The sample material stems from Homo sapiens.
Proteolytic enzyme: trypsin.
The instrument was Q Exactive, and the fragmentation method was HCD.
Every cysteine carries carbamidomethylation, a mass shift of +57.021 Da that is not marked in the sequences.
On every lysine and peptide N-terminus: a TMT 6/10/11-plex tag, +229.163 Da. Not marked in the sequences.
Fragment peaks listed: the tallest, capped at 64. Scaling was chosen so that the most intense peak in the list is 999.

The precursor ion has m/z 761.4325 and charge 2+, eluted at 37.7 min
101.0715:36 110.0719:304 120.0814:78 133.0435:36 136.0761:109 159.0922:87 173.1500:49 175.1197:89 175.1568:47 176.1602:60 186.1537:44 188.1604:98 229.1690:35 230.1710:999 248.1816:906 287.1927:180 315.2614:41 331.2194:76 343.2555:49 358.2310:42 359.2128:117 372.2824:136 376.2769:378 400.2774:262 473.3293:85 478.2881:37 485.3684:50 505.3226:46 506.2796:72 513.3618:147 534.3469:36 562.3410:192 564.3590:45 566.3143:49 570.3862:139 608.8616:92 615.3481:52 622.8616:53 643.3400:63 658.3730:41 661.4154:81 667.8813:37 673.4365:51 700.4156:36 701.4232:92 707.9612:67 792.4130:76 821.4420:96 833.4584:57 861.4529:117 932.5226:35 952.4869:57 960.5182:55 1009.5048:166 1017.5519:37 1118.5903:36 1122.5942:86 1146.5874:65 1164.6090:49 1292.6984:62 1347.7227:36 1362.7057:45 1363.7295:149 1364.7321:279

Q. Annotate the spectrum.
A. 376.2769 = y1 +K | 505.3226 = y2 +E | 562.3410 = y3 +G | 661.4154 = y4 +V | 821.4420 = y5 +C | 952.4869 = y6 +M | 1009.5048 = y7 +G | 1122.5942 = y8 +L | 287.1927 = b1 +G | 400.2774 = b2 +L | 513.3618 = b3 +L | 570.3862 = b4 +G | 701.4232 = b5 +M | 861.4529 = b6 +C | 960.5182 = b7 +V | 1017.5519 = b8 +G | 1146.5874 = b9 +E | 372.2824 = a2 | 485.3684 = a3 | 833.4584 = a6 | 1118.5903 = a9 | 133.0435 = imm. C(cam) | 230.1710 = intact tag

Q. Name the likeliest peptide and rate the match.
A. GLLGMCVGEK, confident

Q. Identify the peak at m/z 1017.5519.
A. At m/z 1017.5519: b8, corresponding to the first 8 residues (GLLGMCVG), charge 1+.

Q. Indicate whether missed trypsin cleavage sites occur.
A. There are none.

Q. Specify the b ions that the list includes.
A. b1, b2, b3, b4, b5, b6, b7, b8 and b9.